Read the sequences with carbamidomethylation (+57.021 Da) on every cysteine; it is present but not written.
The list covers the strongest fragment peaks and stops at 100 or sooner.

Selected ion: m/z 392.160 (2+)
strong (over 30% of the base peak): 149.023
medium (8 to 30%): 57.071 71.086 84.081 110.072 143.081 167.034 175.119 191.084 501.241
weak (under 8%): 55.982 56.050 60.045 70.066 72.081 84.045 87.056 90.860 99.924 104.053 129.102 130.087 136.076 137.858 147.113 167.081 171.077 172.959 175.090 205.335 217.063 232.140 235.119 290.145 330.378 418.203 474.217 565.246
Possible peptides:
* M(+15.99)AM(+15.99)DAGR, 90%
Modifications: oxidation on M1 and oxidation on M3; Calculated monoisotopic mass: 782.3051 Da; Intensity explained: 16%; Bonds covered: 4 of 6; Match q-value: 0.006; Taxon: Rattus norvegicus; Neutral mass: 782.305 Da
Fragment assignments:
- y1, 175.119
- a2, 191.084
- y5-CH4SO, 501.241
- y4, 418.203
- imm. M, 104.053
- y5, 565.246
- y2, 232.140

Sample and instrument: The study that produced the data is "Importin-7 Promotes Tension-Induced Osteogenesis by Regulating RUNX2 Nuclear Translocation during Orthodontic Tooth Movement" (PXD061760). Sample species: Rattus norvegicus. The proteins were cleaved with trypsin. For these measurements the instrument was Q Exactive. Multiply charged fragments may be listed at their singly charged m/z, since the data were charge-deconvoluted.